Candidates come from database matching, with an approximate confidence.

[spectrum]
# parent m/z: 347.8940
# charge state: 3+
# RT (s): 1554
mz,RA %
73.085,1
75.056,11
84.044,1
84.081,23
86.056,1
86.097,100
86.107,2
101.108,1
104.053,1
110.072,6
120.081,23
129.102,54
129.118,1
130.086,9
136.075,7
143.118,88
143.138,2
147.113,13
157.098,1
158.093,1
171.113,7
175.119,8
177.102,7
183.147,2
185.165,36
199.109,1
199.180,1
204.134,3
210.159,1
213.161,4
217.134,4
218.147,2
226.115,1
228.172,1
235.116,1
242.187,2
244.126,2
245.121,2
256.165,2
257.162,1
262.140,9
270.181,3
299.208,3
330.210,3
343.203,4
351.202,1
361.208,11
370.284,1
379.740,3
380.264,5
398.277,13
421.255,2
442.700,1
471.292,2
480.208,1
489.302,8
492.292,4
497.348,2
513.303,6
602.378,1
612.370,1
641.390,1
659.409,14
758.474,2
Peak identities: 84.08 (K-NH3 immonium), 86.10 (L/I immonium), 101.11 (K immonium), 129.10 (y(1)-H2O), 130.09 (y(1)-NH3), 143.12 (a(2)), 147.11 (y(1)), 157.10 (int(VG)), 171.11 (b(2)), 185.17 (int(LV-CO)), 213.16 (int(LV)), 228.17 (int(KV)), 242.19 (int(IK)), 244.13 (y(2)-H2O), 262.14 (y(2)), 270.18 (int(LVG)), 299.21 (int(GIK)), 330.21 (y(6)++), 361.21 (y(3)), 379.74 (y(7)++), 398.28 (int(VGIK)), 471.29 (y(4)-H2O), 489.30 (y(4)), 659.41 (y(6)), 758.47 (y(7))
Peptide call: GILVGIKVDK (prob. 99%)
Calculated monoisotopic mass: 1040.6594 Da
Neutral mass: 1040.660 Da
Stretches of unproven order: G1-I2, G5-I6

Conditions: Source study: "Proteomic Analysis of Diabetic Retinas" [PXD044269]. Sample origin: Mus musculus. Sample conditions: strain: C57BL/6J; material: retina; extract: global proteome (no glycan enrichment). Peptides were generated by digestion with trypsin. Fragment spectra were generated by HCD and measured on LTQ Orbitrap Velos.